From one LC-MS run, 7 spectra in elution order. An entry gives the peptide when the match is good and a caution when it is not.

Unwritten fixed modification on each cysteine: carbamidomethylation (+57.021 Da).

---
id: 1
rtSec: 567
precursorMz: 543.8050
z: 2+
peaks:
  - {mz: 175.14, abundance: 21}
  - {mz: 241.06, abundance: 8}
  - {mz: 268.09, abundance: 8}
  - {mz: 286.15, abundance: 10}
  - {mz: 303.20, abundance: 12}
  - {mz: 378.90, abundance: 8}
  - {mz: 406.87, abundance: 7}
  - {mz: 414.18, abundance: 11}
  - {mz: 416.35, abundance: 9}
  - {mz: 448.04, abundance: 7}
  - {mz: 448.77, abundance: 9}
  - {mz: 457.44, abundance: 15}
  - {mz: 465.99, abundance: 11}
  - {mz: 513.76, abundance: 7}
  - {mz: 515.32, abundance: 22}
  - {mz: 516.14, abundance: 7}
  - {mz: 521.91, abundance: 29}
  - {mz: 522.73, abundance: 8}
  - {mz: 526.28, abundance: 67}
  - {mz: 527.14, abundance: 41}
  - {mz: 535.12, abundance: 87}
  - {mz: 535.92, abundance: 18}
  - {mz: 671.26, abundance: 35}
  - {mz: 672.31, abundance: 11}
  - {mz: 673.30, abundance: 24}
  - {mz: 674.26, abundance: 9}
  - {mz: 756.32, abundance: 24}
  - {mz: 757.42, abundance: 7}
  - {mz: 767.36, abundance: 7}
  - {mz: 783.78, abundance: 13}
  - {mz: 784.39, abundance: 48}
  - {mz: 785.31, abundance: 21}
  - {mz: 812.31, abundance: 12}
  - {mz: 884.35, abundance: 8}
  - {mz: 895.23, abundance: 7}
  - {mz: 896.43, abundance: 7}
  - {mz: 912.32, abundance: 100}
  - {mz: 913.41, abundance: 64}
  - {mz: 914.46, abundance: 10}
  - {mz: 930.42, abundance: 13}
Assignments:
| m/z | ion |
|---|---|
| 175.14 | y1 |
| 303.20 | y2 |
| 416.35 | y3 |
| 673.30 | y5 |
| 930.42 | y7 |
| 465.99 | y7++ |
| 414.18 | b4 |
| 671.26 | b6 |
| 784.39 | b7 |
| 912.32 | b8 |
| 286.15 | y2-NH3 |
| 812.31 | y6-NH3 |
| 241.06 | b3-NH3 |
| 767.36 | b7-NH3 |
| 515.32 | y8++ or a5 |
| 535.12 | prec-H2O++ |
| 672.31 | b6 13C |
| 674.26 | y5 13C |
| 785.31 | b7 13C |
| 913.41 | b8 13C |
Likeliest peptide: GVTREQIQR (0.90)

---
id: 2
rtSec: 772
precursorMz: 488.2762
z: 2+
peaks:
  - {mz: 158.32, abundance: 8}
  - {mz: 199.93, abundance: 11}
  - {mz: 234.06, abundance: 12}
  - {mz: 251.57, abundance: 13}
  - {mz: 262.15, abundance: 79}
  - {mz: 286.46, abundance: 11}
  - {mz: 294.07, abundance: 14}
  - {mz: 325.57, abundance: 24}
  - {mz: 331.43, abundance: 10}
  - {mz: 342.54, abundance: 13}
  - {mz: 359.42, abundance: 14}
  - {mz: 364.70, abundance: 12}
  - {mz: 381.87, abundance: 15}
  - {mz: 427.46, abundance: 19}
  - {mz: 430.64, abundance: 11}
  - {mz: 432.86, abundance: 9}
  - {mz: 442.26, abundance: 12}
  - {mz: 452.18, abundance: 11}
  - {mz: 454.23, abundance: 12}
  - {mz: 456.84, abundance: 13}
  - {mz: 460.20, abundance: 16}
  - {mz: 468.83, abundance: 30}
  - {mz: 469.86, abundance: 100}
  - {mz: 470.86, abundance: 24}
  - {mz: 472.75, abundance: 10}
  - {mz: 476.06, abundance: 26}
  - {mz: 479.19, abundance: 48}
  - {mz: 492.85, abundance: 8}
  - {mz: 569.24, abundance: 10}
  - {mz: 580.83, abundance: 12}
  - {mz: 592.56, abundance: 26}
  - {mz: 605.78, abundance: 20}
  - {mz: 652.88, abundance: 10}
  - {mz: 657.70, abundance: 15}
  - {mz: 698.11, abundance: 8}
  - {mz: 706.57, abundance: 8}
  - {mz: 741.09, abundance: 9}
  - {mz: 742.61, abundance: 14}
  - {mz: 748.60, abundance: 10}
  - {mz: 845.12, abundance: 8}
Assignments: no assignments
Likeliest peptide: not identified

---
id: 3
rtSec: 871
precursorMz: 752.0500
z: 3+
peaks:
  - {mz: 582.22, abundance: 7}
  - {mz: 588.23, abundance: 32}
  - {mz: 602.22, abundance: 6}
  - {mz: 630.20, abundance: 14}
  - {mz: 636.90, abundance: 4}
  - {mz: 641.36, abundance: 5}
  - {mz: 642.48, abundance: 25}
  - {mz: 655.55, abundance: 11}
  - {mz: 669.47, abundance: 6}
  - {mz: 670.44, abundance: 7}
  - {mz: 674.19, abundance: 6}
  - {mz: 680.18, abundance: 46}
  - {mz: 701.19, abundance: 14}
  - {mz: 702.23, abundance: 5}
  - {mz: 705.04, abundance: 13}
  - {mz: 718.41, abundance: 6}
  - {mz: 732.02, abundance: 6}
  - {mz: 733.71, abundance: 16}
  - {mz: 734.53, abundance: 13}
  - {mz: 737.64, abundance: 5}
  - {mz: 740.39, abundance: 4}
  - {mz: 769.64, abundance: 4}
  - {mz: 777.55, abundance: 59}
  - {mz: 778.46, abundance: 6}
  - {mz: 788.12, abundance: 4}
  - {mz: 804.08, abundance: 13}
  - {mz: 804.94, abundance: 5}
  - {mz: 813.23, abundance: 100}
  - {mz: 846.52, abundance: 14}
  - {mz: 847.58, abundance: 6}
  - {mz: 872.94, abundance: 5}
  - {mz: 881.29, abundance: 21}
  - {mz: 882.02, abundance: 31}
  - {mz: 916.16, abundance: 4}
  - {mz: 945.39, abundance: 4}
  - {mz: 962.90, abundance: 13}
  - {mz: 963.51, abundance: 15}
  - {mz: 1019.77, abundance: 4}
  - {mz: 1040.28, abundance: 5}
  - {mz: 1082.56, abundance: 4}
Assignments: no assignments
Likeliest peptide: none found

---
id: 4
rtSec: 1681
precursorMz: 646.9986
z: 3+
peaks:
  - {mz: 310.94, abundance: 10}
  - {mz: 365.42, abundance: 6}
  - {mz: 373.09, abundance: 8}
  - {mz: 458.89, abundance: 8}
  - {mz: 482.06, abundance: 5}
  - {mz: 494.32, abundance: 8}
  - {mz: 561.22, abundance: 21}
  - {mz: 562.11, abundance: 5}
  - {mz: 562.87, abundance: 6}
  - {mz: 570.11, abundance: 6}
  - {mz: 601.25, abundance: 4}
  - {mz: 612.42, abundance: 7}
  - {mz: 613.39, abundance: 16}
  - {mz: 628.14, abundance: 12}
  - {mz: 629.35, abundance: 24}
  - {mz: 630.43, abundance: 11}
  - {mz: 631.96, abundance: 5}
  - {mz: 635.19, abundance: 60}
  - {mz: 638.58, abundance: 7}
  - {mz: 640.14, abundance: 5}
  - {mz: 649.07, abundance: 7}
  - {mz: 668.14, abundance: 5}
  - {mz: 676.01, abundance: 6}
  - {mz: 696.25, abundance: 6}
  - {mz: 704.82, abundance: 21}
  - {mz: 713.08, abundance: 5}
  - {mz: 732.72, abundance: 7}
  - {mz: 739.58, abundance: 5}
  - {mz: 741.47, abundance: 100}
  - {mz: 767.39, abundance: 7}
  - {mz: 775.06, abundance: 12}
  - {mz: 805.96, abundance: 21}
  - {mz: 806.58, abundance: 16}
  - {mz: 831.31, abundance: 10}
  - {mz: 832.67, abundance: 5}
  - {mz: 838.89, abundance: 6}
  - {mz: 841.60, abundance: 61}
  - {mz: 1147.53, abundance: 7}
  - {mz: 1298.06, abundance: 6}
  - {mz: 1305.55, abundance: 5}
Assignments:
| m/z | ion |
|---|---|
| 373.09 | y3 |
| 365.42 | y6++ |
| 494.32 | y8++ |
| 562.87 | y9++ |
| 613.39 | y10++ |
| 649.07 | y11++ |
| 713.08 | y12++ |
| 741.47 | y13++ |
| 805.96 | y14++ |
| 841.60 | y15++ |
| 310.94 | b3-H2O |
| 696.25 | b7-H2O |
| 1305.55 | b12-H2O |
| 775.06 | b14-H2O++ |
| 831.31 | b15-H2O++ |
Likeliest peptide: EQAEGQATHEELKDLLK (0.99)

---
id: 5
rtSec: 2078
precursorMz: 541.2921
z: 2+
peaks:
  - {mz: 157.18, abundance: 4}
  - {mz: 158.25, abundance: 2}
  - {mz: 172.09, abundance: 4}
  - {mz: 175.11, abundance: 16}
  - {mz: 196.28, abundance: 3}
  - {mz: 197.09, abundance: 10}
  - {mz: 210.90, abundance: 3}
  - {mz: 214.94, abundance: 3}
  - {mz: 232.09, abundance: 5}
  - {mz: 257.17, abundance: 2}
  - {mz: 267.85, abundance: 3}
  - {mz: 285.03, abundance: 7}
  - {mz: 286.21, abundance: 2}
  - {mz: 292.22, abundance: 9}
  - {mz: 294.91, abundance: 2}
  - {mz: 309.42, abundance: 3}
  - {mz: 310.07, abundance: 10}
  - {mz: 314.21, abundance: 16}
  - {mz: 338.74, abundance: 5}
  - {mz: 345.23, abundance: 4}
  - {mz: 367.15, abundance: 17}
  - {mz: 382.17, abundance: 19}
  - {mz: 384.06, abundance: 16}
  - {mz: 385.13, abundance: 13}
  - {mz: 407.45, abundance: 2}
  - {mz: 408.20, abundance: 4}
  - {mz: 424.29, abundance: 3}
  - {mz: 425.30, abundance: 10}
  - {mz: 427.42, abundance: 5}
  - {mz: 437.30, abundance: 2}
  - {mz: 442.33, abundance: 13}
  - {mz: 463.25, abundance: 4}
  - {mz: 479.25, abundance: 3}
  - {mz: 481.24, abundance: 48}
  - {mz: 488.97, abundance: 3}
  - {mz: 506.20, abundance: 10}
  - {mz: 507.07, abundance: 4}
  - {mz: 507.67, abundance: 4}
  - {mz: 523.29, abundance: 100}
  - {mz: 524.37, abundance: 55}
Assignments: no assignments
Likeliest peptide: no confident match

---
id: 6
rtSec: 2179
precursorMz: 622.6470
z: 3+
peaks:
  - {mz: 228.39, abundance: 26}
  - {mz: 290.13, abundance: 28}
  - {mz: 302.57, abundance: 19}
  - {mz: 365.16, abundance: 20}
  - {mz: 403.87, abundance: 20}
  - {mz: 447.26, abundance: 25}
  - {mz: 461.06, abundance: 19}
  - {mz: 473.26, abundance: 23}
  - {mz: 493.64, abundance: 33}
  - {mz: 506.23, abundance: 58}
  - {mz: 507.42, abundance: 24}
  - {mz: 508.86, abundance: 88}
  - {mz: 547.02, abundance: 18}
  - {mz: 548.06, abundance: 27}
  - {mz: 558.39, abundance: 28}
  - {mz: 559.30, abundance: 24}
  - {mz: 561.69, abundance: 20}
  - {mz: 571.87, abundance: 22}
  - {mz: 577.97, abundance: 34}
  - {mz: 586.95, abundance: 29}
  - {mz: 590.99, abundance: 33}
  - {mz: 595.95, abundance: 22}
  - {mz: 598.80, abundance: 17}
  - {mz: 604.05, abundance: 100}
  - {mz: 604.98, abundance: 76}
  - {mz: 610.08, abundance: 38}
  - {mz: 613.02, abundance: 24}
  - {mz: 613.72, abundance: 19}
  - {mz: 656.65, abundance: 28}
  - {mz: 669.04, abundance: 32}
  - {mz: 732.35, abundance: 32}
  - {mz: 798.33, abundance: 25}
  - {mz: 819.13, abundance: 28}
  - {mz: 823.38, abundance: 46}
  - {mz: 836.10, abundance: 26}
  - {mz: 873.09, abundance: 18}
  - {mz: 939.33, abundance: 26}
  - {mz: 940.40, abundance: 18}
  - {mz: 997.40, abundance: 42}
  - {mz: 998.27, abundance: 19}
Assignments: no assignments
Likeliest peptide: unidentified

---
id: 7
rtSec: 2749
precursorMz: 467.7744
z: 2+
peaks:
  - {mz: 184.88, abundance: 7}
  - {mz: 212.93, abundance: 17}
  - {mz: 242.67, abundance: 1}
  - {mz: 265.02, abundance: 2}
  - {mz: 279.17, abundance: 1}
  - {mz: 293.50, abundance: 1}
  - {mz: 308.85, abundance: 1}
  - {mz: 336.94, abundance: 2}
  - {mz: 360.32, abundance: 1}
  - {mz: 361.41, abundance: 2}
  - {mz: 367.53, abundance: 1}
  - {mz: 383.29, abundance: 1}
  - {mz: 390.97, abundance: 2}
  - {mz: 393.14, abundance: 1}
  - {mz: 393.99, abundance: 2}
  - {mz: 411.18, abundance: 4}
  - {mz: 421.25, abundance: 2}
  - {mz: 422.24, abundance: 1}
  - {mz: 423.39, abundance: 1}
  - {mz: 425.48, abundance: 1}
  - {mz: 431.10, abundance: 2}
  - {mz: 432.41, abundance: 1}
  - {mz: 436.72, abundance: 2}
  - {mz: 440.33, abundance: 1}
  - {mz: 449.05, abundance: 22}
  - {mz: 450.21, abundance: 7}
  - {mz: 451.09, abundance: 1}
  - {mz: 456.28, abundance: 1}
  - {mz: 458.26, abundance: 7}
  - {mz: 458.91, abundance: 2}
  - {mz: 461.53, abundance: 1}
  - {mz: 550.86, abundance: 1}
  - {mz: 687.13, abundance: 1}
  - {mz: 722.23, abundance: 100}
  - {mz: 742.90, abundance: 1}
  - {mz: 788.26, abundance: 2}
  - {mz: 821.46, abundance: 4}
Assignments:
| m/z | ion |
|---|---|
| 722.23 | y5 |
| 361.41 | y5++ |
| 821.46 | y6 |
| 411.18 | y6++ |
| 212.93 | b2 |
| 788.26 | b6 |
| 184.88 | a2 |
Likeliest peptide: LVFEWLK (0.50); else none of these (0.50)

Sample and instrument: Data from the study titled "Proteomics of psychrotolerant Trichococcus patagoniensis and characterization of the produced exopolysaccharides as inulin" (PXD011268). Sample from Trichococcus patagoniensis. Sample details: strain: DSM 18806T; material: cells; treatment: growth at 30 °C; extract: French press lysate, in-gel tryptic digest; fraction: gel slice b. enzyme=trypsin. Acquisition: CID on LTQ Orbitrap. Fragments were measured at unit resolution, so match them within 0.5 m/z.